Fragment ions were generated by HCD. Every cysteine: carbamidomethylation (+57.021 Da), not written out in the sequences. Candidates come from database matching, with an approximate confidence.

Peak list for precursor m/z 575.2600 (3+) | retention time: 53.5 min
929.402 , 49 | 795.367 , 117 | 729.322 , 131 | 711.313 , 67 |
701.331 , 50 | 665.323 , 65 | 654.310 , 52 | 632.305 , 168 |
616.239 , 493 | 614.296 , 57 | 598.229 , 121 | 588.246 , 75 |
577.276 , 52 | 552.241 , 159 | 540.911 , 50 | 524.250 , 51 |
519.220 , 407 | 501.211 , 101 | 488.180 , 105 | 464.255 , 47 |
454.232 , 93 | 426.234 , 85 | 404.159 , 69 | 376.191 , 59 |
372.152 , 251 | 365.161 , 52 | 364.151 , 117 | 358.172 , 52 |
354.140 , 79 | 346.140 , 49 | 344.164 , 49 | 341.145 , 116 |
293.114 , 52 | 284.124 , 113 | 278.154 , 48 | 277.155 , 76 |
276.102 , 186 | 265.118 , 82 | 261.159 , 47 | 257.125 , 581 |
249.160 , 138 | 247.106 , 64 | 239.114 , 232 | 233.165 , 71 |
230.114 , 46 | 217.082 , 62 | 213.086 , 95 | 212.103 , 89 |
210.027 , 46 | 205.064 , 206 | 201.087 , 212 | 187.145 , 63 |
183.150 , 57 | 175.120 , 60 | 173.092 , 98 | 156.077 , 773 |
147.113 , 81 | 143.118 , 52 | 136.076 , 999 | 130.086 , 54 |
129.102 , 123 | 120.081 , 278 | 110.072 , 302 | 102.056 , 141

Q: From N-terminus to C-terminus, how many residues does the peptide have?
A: 16 residues long.

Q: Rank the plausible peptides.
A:
* M[+15.9949]GAPDAGLAEYLFDTH, 99%

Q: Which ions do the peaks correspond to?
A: 136.076 imm Y, 156.077 y1, 257.125 y2, 616.239 b7, 519.220 y4, 110.072 imm H, 120.081 imm F, 372.152 y3, 239.114 y2-H2O, 201.087 internal AE, 205.064 b2, 276.102 b3, 632.305 y5, 552.241 b7-CH4SO, 102.056 imm E, 249.160 internal YL-CO, 729.322 b8, 598.229 b7-H2O, 795.367 y6, 364.151 internal AEY, 341.145 internal GAPD, 284.124 internal APD, 488.180 b5, 501.211 y4-H2O, 173.092 internal AE-CO, 213.086 internal PD, 454.232 internal PDAGL, 212.103 b3-CH4SO, 265.118 internal EY-CO, 354.140 y3-H2O, 277.155 internal YL, 588.246 a7, 233.165 internal LF-CO, 711.313 b8-H2O, 665.323 b8-CH4SO, 217.082 internal DT, 614.296 y5-H2O, 293.114 internal EY, 701.331 a8, 346.140 internal AEY-H2O, 929.402 b10, 261.159 internal LF